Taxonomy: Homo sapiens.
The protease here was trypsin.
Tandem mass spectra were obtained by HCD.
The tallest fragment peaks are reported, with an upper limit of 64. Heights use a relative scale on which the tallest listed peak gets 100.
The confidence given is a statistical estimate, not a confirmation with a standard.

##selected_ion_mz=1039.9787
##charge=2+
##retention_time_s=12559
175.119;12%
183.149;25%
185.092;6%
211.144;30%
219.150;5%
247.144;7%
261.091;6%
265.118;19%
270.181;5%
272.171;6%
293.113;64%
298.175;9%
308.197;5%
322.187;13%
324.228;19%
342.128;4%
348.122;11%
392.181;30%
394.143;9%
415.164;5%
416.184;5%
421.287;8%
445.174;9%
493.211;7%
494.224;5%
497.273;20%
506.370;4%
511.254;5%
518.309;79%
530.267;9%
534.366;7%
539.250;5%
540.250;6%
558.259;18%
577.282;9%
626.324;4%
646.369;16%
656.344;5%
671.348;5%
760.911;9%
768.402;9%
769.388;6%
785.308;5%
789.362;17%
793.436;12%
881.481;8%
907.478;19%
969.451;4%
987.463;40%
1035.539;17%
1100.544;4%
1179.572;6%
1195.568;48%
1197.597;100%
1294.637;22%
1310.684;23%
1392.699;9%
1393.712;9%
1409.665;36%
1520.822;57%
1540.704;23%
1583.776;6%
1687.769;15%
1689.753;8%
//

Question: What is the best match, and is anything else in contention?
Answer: YEVFMDVC(+57.02)QNFQPVFR - near certain

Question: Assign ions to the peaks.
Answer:
175.119: y1
219.150: int(VF-CO)
247.144: int(VF)
265.118: a2
293.113: b2
322.187: y2
392.181: b3
394.143: int(FMD)
493.211: int(VFMD)
511.254: a4
518.309: y4
539.250: b4
646.369: y5
793.436: y6
907.478: y7
1035.539: y8
1195.568: y9
1294.637: y10
1409.665: y11
1540.704: y12
1687.769: y13
Probably mixed in: MESPIPILPLPTPDAETEK, 2+, precursor 1039.54. Ions: b2 261.091, b3 348.122, b4 445.174, b5 558.259, y5 577.282, y7 789.362, b8 881.481, y9 987.463, y10 1100.544, y11 1197.597, y12 1310.684, y14 1520.822